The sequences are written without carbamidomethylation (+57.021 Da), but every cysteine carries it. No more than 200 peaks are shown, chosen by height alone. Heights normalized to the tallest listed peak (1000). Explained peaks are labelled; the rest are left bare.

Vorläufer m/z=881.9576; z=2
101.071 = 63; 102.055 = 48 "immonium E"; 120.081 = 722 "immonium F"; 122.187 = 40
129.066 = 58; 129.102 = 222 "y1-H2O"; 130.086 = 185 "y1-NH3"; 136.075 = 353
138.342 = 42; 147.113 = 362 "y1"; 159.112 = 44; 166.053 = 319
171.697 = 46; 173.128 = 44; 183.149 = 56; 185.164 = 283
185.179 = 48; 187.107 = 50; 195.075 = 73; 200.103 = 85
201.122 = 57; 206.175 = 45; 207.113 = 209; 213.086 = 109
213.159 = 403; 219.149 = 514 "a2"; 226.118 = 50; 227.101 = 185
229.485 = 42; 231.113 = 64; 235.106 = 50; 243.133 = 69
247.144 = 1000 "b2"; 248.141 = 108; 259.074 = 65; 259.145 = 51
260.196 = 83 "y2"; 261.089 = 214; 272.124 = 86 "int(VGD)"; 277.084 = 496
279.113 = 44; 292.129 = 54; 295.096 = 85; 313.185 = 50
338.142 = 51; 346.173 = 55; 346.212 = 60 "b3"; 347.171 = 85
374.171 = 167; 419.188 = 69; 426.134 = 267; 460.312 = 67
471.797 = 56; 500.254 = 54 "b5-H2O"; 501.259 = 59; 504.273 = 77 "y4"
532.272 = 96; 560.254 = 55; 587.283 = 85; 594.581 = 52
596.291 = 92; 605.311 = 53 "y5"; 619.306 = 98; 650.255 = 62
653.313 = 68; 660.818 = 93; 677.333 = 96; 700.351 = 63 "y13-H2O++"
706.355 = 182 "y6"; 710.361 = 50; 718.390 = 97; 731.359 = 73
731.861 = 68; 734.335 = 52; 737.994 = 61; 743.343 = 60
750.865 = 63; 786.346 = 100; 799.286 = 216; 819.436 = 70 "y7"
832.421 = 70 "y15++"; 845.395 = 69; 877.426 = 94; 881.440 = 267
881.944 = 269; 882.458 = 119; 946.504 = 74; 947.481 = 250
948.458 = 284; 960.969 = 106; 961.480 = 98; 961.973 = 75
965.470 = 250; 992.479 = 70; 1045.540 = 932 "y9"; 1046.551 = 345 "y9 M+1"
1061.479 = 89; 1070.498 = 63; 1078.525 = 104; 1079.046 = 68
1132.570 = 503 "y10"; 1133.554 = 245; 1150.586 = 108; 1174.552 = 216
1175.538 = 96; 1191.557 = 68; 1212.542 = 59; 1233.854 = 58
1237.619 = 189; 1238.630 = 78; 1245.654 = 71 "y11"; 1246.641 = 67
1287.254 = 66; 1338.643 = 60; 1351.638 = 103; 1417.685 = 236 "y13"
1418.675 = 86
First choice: VFVGDLSPEITTEDIK
How sure: 0.99
Elemental formula: C79H127N17O28
Mass error: -1.7 ppm

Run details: Material from Homo sapiens was analysed. Sample details: material: colorectal tissue, microdissected cells (FFPE); clinical group: normal mucosa. How were the ions fragmented? By HCD.